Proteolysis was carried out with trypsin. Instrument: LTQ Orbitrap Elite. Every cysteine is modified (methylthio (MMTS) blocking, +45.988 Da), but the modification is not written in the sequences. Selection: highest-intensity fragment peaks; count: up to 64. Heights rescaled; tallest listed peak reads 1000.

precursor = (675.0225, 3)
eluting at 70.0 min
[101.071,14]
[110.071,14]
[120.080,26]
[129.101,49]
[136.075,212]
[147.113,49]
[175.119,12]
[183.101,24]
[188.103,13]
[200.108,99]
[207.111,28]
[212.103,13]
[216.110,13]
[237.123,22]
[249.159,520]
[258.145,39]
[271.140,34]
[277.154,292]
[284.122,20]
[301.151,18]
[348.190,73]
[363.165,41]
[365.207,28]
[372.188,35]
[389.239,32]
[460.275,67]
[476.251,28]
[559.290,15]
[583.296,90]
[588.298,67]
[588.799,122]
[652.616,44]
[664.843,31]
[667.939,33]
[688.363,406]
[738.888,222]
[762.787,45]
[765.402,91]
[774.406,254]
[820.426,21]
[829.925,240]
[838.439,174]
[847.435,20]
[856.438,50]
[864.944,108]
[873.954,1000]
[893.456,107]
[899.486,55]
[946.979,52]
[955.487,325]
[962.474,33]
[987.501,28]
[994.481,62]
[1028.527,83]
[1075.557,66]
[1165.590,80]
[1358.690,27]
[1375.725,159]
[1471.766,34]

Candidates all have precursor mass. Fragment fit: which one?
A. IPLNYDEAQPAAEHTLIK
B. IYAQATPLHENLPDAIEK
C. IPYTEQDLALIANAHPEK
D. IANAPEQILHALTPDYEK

B. b and y ions matched to peaks: 2 for A, 17 for B, 2 for C and 2 for D.

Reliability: near certain
Annotation: y16^2+ (873.954) | a2 (249.159) | y12^2+ (688.363) | y17^2+ (955.487) | b2 (277.154) | y14^2+ (774.406) | y15-NH3^2+ (829.925) | y13^2+ (738.888) | immonium Y (136.075) | y15^2+ (838.439) | y12 (1375.725) | y16-H2O^2+ (864.944) | y14-H2O^2+ (765.402) | y10^2+ (583.296) | y9 (1028.527) | y10 (1165.590) | b3 (348.190) | y4 (460.275) | y8 (899.486) | y17-NH3^2+ (946.979) | y1 (147.113) | y1-H2O (129.101) | internal YAQ (363.165) | y2-H2O (258.145) | internal AQAT (372.188) | internal AQA (271.140) | y3 (389.239) | b4 (476.251) | y12-NH3 (1358.690) | internal PDA (284.122) | internal QAT (301.151) | y15^3+ (559.290) | immonium H (110.071) | immonium Q (101.071)